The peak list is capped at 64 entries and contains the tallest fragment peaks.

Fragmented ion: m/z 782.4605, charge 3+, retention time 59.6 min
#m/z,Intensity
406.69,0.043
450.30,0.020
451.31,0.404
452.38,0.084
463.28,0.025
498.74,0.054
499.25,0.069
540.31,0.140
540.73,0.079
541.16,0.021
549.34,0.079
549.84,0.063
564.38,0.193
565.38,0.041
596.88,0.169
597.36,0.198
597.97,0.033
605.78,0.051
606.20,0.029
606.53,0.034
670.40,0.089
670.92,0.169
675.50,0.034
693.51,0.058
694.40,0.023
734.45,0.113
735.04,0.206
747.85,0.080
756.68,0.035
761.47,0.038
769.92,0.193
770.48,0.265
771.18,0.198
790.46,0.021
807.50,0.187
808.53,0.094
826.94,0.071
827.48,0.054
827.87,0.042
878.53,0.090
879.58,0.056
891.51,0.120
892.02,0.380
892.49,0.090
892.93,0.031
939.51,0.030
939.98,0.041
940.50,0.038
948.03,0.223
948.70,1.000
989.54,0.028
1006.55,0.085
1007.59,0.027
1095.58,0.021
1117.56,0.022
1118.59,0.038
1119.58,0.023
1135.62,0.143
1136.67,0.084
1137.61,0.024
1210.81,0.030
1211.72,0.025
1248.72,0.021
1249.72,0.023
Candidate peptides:
#1 [TMTpro]-KIHEIATIEQANEIK[TMTpro]: 0.85
#2 K[TMTpro]IHEIATIEQANEIK[TMTpro]: 0.15
Chemical formula: C92[13C]14H179N23[15N]4O31
Calculated monoisotopic mass: 2344.3611 Da
Precursor mass error: -0.6 ppm
Matched intensity: 47%
Cleavages seen: 10 of 14
Protein's organism: Streptomyces formicae
Measured neutral mass: 2344.360 Da
Stretches of unproven order: K1-E4, A6-T7
Peak identities for the first candidate: 406.69 (b(4)^2+); 451.31 (y(1)); 452.38 (y(1) isotope); 463.28 (b(5)^2+); 540.31 (b(7)-H2O^2+); 549.34 (b(7)^2+); 564.38 (y(2)); 565.38 (y(2) isotope); 596.88 (b(8)-H2O^2+); 670.40 (b(9)^2+); 693.51 (y(3)); 694.40 (y(3) isotope); 734.45 (b(10)^2+); 769.92 (b(11)^2+); 790.46 (y(4)-NH3); 807.50 (y(4)); 808.53 (y(4) isotope); 826.94 (b(12)^2+); 878.53 (y(5)); 879.58 (y(5) isotope); 891.51 (b(13)^2+ or y(13)-H2O^2+); 948.03 (b(14)^2+ or y(14)-H2O^2+); 989.54 (y(6)-NH3); 1006.55 (y(6)); 1007.59 (y(6) isotope); 1117.56 (y(7)-H2O); 1118.59 (y(7)-NH3); 1119.58 (y(7)-NH3 isotope); 1135.62 (y(7)); 1136.67 (y(7) isotope); 1210.81 (b(8)); 1211.72 (b(8) isotope); 1248.72 (y(8))

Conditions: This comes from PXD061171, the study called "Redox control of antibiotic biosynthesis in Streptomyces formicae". The sample material stems from Streptomyces formicae. Sample conditions: material: whole-cell biomass; medium: SFM agar; time: 5 days growth. The proteins underwent trypsin digestion. The fragmentation method was CID, and the measurements were made on Orbitrap Eclipse. MS2 resolution: low (0.5 m/z tolerance).